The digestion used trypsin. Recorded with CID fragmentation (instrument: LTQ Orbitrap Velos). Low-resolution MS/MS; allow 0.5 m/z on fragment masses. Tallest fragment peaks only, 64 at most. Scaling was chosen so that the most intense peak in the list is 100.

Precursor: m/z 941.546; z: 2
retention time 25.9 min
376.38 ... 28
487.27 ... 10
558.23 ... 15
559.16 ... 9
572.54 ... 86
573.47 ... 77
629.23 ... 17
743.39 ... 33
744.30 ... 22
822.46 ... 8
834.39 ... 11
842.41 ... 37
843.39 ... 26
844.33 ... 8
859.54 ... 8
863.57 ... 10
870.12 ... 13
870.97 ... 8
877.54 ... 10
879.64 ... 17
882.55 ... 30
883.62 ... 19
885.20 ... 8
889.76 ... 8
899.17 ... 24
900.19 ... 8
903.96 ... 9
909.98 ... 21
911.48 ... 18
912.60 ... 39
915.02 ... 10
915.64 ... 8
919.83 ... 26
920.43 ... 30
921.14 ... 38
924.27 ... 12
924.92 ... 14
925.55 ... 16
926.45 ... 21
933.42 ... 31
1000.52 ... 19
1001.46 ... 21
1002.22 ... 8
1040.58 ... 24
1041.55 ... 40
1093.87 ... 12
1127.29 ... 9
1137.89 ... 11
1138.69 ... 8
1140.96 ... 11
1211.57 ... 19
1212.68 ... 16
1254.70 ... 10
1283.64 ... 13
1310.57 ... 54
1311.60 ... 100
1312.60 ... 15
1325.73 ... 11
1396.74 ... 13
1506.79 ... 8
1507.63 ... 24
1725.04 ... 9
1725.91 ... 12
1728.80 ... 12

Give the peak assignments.
376.38: y1
487.27: b3
558.23: b4
572.54: y3
629.23: b5
743.39: b6
842.41: b7
882.55: y7
883.62: y7 isotope
915.64: a8
925.55: b8-H2O
926.45: b8-NH3
933.42: prec-NH3^2+
1000.52: b9
1040.58: y9
1211.57: b12
1212.68: b12 isotope
1310.57: b13
1506.79: b15

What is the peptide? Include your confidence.
(tmt)-GAEAANVTGPGGVPVK(tmt)
Estimated confidence: secure

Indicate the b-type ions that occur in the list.
b3, b4, b5, b6, b7, b9, b12, b13 and b15.

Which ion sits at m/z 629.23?
At m/z 629.23: b5, corresponding to the first 5 residues (GAEAA), charge 1+.

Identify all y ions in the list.
y1, y3, y7 and y9.